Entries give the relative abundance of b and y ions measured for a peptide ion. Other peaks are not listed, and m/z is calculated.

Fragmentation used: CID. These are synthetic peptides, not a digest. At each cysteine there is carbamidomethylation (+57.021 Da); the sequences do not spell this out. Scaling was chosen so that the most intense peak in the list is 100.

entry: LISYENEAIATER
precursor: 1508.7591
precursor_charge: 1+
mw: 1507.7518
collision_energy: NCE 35
MZ: [476.246,477.271,589.330,606.313,660.367,720.356,789.410,849.399,903.453,920.436,1032.496,1033.520,1104.557,1195.559,1205.605,1282.591,1334.647,1395.675]
intensity: [5,2,6,5,66,4,24,6,100,14,8,7,4,19,3,22,3,6]
label: ["y4","b4","y5","b5","y6","b6","y7","b7","y8","b8","y9","b9","b10","y10","b11","y11","b12","y12"]

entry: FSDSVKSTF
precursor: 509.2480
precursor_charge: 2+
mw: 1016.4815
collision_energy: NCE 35
MZ: [166.086,235.108,267.134,350.135,354.166,392.198,426.709,435.714,437.167,482.261,536.235,581.329,664.330,668.361,751.362,783.388,852.410,870.420]
intensity: [30,38,8,15,2,5,22,15,15,65,15,25,5,30,8,100,55,25]
label: ["y1","b2","y2","b3","y3","y7++","b8++","y8++","b4","y4","b5","y5","b6","y6","b7","y7","b8","y8"]

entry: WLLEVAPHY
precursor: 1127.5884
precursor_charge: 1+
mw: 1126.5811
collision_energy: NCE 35
MZ: [319.140,413.255,416.193,487.230,542.297,586.298,641.366,712.403,715.341,809.456,828.425,941.509,946.515]
intensity: [12,4,100,29,6,21,8,27,12,4,23,4,63]
label: ["y2","b3","y3","y4","b4","y5","b5","b6","y6","b7","y7","y8","b8"]

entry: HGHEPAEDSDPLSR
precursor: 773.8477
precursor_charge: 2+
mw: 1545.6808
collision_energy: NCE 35
MZ: [332.147,461.189,472.288,558.242,587.315,608.278,629.279,643.276,674.347,676.807,686.792,705.318,758.322,789.374,873.349,918.416,989.453,1075.408,1086.506,1215.549,1352.608,1372.576,1409.629]
intensity: [3,21,100,1,3,3,2,2,18,61,2,17,7,7,15,3,2,80,77,13,7,2,2]
label: ["b3","b4","y4","b5","y5","y11++","b6","b12++","y6","y12++","b13++","y13++","b7","y7","b8","y8","y9","b10","y10","y11","y12","b13","y13"]

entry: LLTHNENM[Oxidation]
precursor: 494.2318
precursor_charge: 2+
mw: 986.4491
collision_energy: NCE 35
MZ: [166.053,227.175,280.096,328.223,354.687,381.148,409.139,411.709,437.690,465.282,523.182,579.325,660.241,708.367,761.288,822.410,874.372]
intensity: [49,35,34,4,3,4,7,42,8,18,13,17,7,49,100,100,6]
label: ["y1","b2","y2","b3","b6++","y6++","y3","b7++","y7++","b4","y4","b5","y5","b6","y6","b7","y7"]

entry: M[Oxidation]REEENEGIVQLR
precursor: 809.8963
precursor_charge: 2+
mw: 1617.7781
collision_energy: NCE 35
MZ: [288.203,304.144,416.262,433.186,515.330,552.735,562.229,593.807,628.414,658.328,666.298,685.436,691.272,722.840,736.379,814.478,928.521,934.357,991.379,1057.564,1104.463,1186.606,1203.531,1315.649,1331.590,1444.674,1471.750]
intensity: [5,3,13,3,25,4,20,2,8,1,3,100,26,1,16,6,70,44,9,53,19,21,17,29,7,16,1]
label: ["y2","b2","y3","b3","y4","b9++","b4","y10++","y5","y11++","b11++","y6","b5","b12++","y12++","y7","y8","b7","b8","y9","b9","y10","b10","y11","b11","b12","y12"]

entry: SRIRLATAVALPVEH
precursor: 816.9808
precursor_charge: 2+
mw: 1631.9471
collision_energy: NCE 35
MZ: [481.241,520.322,576.864,594.325,625.391,665.362,674.925,739.446,764.430,773.465,798.494,968.600,1039.637,1152.721,1477.885]
intensity: [14,5,12,2,7,5,17,100,5,5,19,2,2,14,10]
label: ["y4","b10++","b11++","y5","b12++","y6","b13++","b14++","y7","y14++","b7","b9","b10","b11","b14"]

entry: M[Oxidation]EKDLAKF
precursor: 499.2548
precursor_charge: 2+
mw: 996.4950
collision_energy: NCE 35
MZ: [166.086,260.607,277.085,361.216,405.180,416.715,425.737,478.302,593.329,704.328,721.424,832.423]
intensity: [100,4,83,12,12,71,17,8,92,12,62,38]
label: ["y1","b4++","b2","y6++","b3","b7++","y7++","y4","y5","b6","y6","b7"]